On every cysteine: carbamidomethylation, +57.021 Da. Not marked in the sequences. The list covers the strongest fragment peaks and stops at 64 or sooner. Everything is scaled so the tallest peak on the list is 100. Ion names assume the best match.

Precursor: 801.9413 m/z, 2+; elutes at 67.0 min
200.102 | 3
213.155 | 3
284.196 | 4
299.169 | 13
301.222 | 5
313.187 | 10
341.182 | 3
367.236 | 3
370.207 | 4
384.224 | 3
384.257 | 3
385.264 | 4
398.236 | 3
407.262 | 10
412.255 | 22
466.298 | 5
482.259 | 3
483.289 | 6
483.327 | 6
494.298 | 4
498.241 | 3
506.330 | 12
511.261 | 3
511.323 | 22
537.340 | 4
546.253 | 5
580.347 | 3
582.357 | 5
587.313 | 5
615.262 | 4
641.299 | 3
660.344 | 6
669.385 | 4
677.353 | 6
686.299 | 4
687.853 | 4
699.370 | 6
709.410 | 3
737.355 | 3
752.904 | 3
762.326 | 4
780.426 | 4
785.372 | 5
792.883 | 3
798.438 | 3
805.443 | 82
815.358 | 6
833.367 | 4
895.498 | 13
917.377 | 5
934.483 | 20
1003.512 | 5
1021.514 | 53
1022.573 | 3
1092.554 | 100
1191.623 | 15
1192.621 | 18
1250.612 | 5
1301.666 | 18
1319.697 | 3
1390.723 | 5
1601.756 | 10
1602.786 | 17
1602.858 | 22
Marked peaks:
  407.262 y3 +FLK
  506.330 y4 +V
  805.443 y7 +PSD
  934.483 y8 +E
  1021.514 y9 +S
  511.261 y9^2
  1092.554 y10 +A
  1191.623 y11 +V
  1319.697 y12 +Q
  660.344 y12^2
  1390.723 y13 +A
  284.196 b3 +VLA
  412.255 b4 +Q
  511.323 b5 +V
  582.357 b6 +A
  669.385 b7 +S
  798.438 b8 +E
  895.498 b9 +P
  1003.512 y9-H2O
  587.313 y11-H2O^2
  1301.666 y12-H2O
  494.298 b5-NH3
  780.426 b8-H2O
  384.257 a4
  483.327 a5
  200.102 int AQ
  299.169 int AQV
  313.187 int LAQ
  370.207 int AQVA
  546.253 int PSDVF
  1192.621 y11 13C
Top hit: VLAQVASEPSDVFLK
Conf.: 99%
Modified residues: none | Calculated monoisotopic mass: 1601.8665 Da | Error: +1.0 ppm | Measured neutral mass: 1601.868 Da | Order not fixed by the main ion series: V1-L2, S10-D11, F13-K15

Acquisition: Proteolysis: trypsin. Acquisition was done on timsTOF Pro.